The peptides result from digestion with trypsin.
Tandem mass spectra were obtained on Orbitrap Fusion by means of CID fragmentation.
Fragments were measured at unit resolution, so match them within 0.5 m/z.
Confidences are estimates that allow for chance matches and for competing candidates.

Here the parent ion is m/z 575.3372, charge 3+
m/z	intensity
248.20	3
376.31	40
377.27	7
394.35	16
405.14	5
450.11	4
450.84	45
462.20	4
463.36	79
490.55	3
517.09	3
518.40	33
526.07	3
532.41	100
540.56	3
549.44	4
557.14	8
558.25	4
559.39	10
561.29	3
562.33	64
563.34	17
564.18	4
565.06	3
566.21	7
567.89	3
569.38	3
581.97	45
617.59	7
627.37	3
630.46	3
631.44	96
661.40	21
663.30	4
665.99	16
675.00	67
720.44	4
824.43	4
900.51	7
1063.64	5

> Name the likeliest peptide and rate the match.
[+229.1629]-HLFC[+57.0215]LYVVSK[+229.1629] (prob. 99%)

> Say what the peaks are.
376.31 y1, 377.27 y1 isotope, 394.35 b4^2, 450.84 b5^2, 463.36 y2, 532.41 b6^2, 549.44 y7^2, 562.33 y3, 563.34 y3 isotope, 569.38 prec-H2O^3, 581.97 b7^2, 627.37 b3, 631.44 b8^2, 661.40 y4, 665.99 b9-H2O^2, 675.00 b9^2, 824.43 y5, 900.51 b5, 1063.64 b6

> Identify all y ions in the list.
y1, y2, y3, y4, y5 and y7.

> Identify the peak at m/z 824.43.
m/z 824.43 is identified as y5, representing the last 5 residues (YVVSK), charge 1+.

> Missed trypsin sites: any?
No missed sites.

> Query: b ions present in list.
b3, b4, b5, b6, b7, b8 and b9.